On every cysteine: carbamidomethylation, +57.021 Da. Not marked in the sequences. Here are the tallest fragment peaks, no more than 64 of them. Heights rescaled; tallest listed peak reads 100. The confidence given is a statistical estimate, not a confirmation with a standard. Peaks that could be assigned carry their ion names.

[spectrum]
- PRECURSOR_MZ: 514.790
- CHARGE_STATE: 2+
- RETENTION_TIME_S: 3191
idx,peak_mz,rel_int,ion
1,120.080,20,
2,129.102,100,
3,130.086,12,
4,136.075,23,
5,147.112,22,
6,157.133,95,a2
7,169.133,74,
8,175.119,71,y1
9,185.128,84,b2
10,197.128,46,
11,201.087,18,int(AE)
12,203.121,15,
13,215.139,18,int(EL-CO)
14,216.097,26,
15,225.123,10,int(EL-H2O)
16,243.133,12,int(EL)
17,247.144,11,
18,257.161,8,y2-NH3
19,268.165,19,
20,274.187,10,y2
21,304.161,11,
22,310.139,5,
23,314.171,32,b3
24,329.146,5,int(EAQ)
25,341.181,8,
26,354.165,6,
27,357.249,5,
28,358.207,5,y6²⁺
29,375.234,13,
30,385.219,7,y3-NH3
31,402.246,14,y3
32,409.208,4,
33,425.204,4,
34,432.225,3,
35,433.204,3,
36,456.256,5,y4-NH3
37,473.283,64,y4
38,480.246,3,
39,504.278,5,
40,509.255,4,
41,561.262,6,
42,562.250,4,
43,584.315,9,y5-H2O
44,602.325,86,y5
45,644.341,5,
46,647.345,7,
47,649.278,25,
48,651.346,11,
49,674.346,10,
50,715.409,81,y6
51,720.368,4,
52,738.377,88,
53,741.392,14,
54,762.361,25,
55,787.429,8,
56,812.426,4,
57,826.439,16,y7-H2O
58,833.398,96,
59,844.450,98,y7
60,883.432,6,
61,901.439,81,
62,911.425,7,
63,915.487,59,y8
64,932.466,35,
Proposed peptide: LAELEAQVR
Est. probability: 99%
Modifications: none
Chemical formula: C44H77N13O15
Share of listed intensity explained: 48%
Cleavages seen: 8 of 8
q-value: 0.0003
From protein: Fas-binding factor 1 (FBF1, Q8TES7)
Protein's organism: Homo sapiens
Order taken from the database: none
Probable second peptide in the scan: KYSFESIR/2 at m/z 515.27, with y3 (375.234); y4 (504.278); y5 (651.346); y6 (738.377); y7 (901.439)

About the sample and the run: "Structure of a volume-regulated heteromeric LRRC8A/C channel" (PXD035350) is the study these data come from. Species in the dataset: Homo sapiens and Mus musculus. Protease for the digest: trypsin. Mass spectrometer used: Orbitrap Exploris 480.